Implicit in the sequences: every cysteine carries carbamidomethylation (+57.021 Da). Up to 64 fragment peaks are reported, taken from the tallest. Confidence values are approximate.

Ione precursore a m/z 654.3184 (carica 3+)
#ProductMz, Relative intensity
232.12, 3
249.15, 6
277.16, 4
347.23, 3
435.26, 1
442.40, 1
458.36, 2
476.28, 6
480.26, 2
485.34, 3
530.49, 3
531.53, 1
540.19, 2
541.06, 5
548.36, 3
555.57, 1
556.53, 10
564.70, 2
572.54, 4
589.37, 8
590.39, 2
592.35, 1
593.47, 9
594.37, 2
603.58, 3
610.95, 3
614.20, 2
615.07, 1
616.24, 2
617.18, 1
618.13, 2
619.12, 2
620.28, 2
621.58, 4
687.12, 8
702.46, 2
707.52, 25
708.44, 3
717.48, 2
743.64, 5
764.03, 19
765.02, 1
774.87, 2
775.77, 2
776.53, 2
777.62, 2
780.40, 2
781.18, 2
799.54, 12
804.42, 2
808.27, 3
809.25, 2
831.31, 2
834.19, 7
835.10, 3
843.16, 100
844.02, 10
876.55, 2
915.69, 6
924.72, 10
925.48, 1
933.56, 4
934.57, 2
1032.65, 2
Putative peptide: IYSALIDGHCEILEN(deam)GR
Estimated probability: 98%
Formula: C84H133N23O29S
Calculated mass: 1959.9360 Da
Precursor error: -1.4 ppm
Bond coverage: 11 of 16
Source protein: 1,3-beta-glucan synthase component GSC2 (GSC2, P40989)
Location: 1066-1082
Measured neutral mass: 1959.933 Da
Stretches of unproven order: I6-D7, G8-E11, G16-R17
Ions assigned:
mz,ion
843.16,y15^2
707.52,y12^2
764.03,y13^2
799.54,y14^2
924.72,y16^2
593.47,y10^2
589.37,y5
687.12,b12^2
476.28,y4
249.15,a2
743.64,b13^2
277.16,b2
347.23,y3
548.36,b5
232.12,y2
702.46,y6
776.53,b7
590.39,y5 isotope

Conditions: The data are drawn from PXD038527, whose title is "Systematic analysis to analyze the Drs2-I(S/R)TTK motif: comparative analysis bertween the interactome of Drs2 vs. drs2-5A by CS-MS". The specimen is from Saccharomyces cerevisiae. The sample: material: cells; treatment: DSSO crosslinking 2.5 mM; extract: GFP-Trap pull-down. Peptides were generated by digestion with trypsin. Peptides were fragmented with CID and the spectra were recorded on LTQ Orbitrap Velos. Expect fragment mass errors of up to 0.5 m/z.